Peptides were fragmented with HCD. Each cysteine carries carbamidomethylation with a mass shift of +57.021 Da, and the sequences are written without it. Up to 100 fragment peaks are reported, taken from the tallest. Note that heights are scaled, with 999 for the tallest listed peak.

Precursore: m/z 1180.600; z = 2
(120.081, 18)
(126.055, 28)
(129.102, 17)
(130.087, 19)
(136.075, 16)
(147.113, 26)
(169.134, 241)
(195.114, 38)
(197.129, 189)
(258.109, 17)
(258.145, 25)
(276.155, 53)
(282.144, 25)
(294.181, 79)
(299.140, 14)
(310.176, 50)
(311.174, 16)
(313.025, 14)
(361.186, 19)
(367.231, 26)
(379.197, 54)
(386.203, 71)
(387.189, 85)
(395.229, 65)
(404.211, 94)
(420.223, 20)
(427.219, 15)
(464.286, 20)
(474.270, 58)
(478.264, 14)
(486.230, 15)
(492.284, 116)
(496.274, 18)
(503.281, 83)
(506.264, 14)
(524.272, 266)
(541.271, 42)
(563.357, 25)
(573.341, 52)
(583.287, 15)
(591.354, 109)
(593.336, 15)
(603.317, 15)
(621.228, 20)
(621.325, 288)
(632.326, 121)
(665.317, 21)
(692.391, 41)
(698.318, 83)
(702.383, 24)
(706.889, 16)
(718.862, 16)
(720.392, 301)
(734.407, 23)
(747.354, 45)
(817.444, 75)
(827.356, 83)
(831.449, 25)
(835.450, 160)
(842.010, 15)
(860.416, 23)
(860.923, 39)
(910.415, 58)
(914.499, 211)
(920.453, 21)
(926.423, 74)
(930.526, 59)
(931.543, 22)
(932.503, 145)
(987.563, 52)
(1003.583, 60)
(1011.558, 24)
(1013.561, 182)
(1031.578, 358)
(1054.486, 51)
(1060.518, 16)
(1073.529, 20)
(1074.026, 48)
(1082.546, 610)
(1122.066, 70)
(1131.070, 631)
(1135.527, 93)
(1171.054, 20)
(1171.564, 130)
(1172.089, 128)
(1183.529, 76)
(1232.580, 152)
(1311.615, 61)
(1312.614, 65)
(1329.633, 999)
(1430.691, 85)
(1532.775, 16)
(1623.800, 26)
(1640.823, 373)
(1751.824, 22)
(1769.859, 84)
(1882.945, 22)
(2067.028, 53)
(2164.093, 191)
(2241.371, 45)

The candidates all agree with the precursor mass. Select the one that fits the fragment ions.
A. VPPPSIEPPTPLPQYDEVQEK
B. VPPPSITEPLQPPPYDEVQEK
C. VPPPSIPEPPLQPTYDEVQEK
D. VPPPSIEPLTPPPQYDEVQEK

D, that is, VPPPSIEPLTPPPQYDEVQEK.

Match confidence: fairly high
Ion assignments: y11 1329.63 | y20^2 1131.07 | y19^2 1082.55 | y14 1640.82 | b10 1031.58 | b7 720.39 | int PPPSIE 621.33 | int PPSIE 524.27 | a2 169.13 | y19 2164.09 | b2 197.13 | b10-H2O 1013.56 | y10 1232.58 | precursor-NH3^2 1172.09 | y5 632.33 | int PPPSI 492.28 | b6 591.35 | y3 404.21 | y9 1135.53 | y3-NH3 387.19 | y12 1430.69 | y15 1769.86 | y4 503.28 | int PPPQYD 698.32 | b3 294.18 | b8 817.44 | y3-H2O 386.20 | y20-H2O^2 1122.07 | int PPSI 395.23 | y11-NH3 1312.61 | y11-H2O 1311.62 | a10 1003.58 | b9 930.53 | y7 910.42 | int PPPS 379.20 | y18 2067.03 | y2 276.16 | b6-H2O 573.34 | y19-NH3^2 1074.03 | y6 747.35 | int PP 195.11 | y14-NH3 1623.80 | y1 147.11 | int PPS 282.14 | a6 563.36 | y2-H2O 258.15 | b7-H2O 702.38 | y16 1882.95 | y11^2 665.32 | int PPPQ 420.22 | y19-H2O^2 1073.53 | y1-NH3 130.09 | int QE 258.11 | y1-H2O 129.10 | imm Y 136.08 | int PSIE 427.22 | int PPPQY 583.29 | b5 478.26